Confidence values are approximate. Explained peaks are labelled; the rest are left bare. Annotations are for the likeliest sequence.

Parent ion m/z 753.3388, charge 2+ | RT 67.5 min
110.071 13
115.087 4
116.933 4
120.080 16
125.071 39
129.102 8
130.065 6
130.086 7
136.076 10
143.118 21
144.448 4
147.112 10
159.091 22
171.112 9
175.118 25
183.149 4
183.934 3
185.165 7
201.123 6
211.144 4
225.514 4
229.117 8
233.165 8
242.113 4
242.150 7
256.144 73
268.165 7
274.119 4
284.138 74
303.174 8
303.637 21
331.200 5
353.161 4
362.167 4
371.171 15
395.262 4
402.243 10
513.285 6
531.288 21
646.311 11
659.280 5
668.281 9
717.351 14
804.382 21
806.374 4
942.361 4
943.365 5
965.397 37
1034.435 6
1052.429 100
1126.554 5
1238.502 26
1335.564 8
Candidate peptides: unassigned

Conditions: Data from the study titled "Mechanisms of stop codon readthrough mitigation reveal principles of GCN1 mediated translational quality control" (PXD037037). The study covers Caenorhabditis elegans and Homo sapiens. Digestion was done with trypsin. Precursors were fragmented using HCD; instrument: Q Exactive HF.